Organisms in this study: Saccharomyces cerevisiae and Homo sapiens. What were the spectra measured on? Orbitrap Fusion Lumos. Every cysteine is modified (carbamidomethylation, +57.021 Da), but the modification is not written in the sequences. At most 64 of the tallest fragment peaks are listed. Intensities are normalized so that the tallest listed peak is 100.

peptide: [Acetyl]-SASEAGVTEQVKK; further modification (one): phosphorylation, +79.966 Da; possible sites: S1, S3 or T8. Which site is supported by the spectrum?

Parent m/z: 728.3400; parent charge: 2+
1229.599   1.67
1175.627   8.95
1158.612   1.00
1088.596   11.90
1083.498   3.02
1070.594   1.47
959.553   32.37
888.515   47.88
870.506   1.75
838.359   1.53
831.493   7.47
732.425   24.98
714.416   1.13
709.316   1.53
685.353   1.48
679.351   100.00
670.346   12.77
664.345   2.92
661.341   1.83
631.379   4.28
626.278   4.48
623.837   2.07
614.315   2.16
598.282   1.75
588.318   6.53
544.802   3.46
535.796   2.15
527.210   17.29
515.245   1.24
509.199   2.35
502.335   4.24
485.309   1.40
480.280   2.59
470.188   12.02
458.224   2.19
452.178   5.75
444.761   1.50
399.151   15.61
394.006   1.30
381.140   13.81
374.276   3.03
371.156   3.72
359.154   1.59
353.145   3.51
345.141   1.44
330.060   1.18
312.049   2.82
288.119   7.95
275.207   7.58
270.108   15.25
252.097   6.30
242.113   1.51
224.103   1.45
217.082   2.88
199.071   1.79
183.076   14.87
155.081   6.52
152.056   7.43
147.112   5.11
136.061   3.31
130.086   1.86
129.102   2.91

[Acetyl]-S[Phospho]ASEAGVTEQVKK, modified at S1. The ions y11++ at 588.318, y12++ at 623.837 and y11 at 1175.627 fit S1 and not S3. A modification at S1 accounts for y6 at 732.425, y8 at 888.515 and y9 at 959.553, whereas one at T8 does not.

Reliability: 0.98
Peak assignments:
- 147.112: y1
- 275.207: y2
- 374.276: y3
- 502.335: y4
- 631.379: y5
- 732.425: y6
- 831.493: y7
- 888.515: y8
- 444.761: y8++
- 959.553: y9
- 480.280: y9++
- 1088.596: y10
- 544.802: y10++
- 1175.627: y11
- 588.318: y11++
- 623.837: y12++
- 129.102: y1-H2O
- 130.086: y1-NH3
- 485.309: y4-NH3
- 714.416: y6-H2O
- 870.506: y8-H2O
- 1070.594: y10-H2O
- 535.796: y10-H2O++
- 183.076: b2-H3PO4
- 270.108: b3-H3PO4
- 399.151: b4-H3PO4
- 470.188: b5-H3PO4
- 527.210: b6-H3PO4
- 626.278: b7-H3PO4
- 1083.498: b11-H3PO4
- 679.351: prec-H3PO4++
- 199.071: SE-H2O internal
- 217.082: SE internal
- 288.119: ASE internal
- 345.141: SEAG internal
- 359.154: TEQ internal
- 458.224: VTEQ internal